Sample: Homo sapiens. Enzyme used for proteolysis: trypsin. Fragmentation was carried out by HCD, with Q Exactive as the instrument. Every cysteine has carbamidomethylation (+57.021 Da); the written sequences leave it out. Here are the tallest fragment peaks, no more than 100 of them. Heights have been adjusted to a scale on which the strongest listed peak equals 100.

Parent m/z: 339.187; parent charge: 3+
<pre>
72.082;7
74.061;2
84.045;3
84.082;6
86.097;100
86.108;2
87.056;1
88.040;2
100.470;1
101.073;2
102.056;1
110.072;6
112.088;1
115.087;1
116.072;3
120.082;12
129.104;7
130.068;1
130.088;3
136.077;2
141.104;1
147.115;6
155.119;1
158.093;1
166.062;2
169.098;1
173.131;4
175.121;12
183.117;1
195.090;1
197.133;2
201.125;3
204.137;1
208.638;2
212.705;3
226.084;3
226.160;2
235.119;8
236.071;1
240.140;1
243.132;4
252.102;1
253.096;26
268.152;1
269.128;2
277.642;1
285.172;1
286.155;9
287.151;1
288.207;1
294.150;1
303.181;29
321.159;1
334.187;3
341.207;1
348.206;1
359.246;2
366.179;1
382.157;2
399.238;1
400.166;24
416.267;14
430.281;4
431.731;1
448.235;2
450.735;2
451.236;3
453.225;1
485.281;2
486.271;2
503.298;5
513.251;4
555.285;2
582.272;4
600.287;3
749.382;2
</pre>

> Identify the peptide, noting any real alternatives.
DHFLSLQR
Estimated confidence: confident, 99%

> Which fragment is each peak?
y1: 175.121
y2: 303.181
y3: 416.267
y3++: 208.638
y4: 503.298
b2: 253.096
b3: 400.166
b4: 513.251
b5: 600.287
y1-NH3: 158.093
y2-H2O: 285.172
y2-NH3: 286.155
y3-NH3: 399.238
y4-NH3: 486.271
b3-H2O: 382.157
b5-H2O: 582.272
a1: 88.040
LS-CO internal: 173.131
LS-H2O internal: 183.117
LS internal: 201.125
immonium Q-NH3: 84.045
immonium L/I: 86.097
immonium Q: 101.073
immonium H: 110.072
immonium R-NH3: 112.088
immonium F: 120.082